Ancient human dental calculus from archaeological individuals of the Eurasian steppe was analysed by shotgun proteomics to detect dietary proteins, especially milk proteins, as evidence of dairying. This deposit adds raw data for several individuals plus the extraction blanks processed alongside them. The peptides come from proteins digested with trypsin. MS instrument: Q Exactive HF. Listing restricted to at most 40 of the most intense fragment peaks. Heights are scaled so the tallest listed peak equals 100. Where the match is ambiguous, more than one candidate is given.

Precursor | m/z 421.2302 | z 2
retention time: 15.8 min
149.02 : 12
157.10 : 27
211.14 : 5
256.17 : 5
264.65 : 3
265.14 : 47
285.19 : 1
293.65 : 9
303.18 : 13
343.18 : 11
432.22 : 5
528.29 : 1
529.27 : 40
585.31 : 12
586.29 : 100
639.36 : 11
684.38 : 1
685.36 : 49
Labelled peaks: 157.10: b2 | 256.17: b3 | 265.14: y4++ | 293.65: y5++ | 303.18: y2 | 343.18: y6++ | 432.22: y3 | 529.27: y4 | 586.29: y5 | 685.36: y6
Top hit: GVVGPEQR, probability 50% / GVVGEPQR, probability 20%
Precursor neutral mass: 840.446 Da